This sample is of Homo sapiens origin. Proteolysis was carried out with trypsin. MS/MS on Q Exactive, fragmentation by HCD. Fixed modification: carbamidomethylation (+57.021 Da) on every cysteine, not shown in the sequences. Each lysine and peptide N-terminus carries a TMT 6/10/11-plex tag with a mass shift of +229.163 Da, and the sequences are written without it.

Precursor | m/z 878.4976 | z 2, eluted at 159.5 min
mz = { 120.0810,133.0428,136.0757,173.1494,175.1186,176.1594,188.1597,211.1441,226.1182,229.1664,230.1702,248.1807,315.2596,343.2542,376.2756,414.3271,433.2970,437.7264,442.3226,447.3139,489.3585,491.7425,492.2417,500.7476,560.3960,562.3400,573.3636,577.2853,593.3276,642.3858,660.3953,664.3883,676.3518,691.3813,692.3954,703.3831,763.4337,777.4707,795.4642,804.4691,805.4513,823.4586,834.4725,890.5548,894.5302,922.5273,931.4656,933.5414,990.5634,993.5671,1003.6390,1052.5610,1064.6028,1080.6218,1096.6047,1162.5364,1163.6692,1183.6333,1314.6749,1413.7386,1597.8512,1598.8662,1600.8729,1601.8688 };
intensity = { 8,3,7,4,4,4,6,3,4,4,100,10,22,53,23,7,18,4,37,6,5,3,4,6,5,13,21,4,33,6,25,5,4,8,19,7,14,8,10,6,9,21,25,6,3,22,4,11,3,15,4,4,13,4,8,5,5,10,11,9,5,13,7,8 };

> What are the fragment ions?
133.0428: imm C(cam), 136.0757: imm Y, 230.1702: whole tag, 315.2596: a1, 343.2542: b1, 376.2756: y1, 414.3271: a2, 433.2970: y2, 442.3226: b2, 573.3636: b3, 593.3276: y3, 642.3858: b4-H2O, 660.3953: b4, 692.3954: y4, 763.4337: y5, 795.4642: a5, 805.4513: b5-H2O, 823.4586: b5, 834.4725: y6, 894.5302: a6, 922.5273: b6, 933.5414: y7, 993.5671: b7, 1064.6028: b8, 1096.6047: y8, 1163.6692: b9, 1183.6333: y9, 1314.6749: y10, 1413.7386: y11

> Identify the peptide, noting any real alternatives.
LVMSYVAAVCGK
Estimated confidence: 99%

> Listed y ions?
y1, y2, y3, y4, y5, y6, y7, y8, y9, y10 and y11.

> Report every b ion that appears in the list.
b1, b2, b3, b4, b5, b6, b7, b8 and b9.

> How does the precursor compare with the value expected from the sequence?
The mass error is -1.3 ppm, as the calculated m/z is 878.4987.

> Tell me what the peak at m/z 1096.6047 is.
Assignment for m/z 1096.6047: y8, i.e. the last 8 residues (YVAAVCGK), charge 1+.